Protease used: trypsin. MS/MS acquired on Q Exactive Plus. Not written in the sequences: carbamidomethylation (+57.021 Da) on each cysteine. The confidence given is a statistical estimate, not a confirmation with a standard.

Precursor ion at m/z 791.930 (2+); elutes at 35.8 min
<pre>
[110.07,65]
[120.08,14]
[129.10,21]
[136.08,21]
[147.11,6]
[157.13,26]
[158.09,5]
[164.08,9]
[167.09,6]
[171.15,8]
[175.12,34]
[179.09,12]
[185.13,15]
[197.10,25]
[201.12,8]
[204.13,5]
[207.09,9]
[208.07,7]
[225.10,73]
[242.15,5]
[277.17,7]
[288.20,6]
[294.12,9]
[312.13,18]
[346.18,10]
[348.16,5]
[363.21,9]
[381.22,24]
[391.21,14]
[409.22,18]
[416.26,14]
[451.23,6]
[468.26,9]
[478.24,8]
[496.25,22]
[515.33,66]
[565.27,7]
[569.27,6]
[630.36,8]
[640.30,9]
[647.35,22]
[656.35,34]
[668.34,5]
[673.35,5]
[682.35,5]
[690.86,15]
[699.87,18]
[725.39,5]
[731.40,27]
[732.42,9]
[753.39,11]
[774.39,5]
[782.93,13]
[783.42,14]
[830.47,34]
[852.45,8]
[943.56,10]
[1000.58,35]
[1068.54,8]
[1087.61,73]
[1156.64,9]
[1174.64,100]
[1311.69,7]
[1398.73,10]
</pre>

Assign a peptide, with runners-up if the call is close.
AISHSSGLVTDVGALR
Probability: 99%

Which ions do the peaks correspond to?
175.12 y1, 288.20 y2, 416.26 y4, 515.33 y5, 630.36 y6, 731.40 y7, 830.47 y8, 943.56 y9, 1000.58 y10, 1087.61 y11, 1174.64 y12, 1311.69 y13, 656.35 y13^2+, 1398.73 y14, 699.87 y14^2+, 185.13 b2, 409.22 b4, 496.25 b5, 640.30 b7, 753.39 b8, 852.45 b9, 1068.54 b11, 158.09 y1-NH3, 1156.64 y12-H2O, 647.35 y13-H2O^2+, 690.86 y14-H2O^2+, 391.21 b4-H2O, 478.24 b5-H2O, 565.27 b6-H2O, 157.13 a2, 381.22 a4, 468.26 a5, 725.39 a8, 782.93 p-H2O^2+, 783.42 p-NH3^2+, 197.10 int(SH-CO), 201.12 int(IS), 207.09 int(SH-H2O), 225.10 int(SH), 242.15 int(GAL), 294.12 int(SHS-H2O), 312.13 int(SHS), 110.07 imm(H)

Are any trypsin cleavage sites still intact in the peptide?
Count: 0.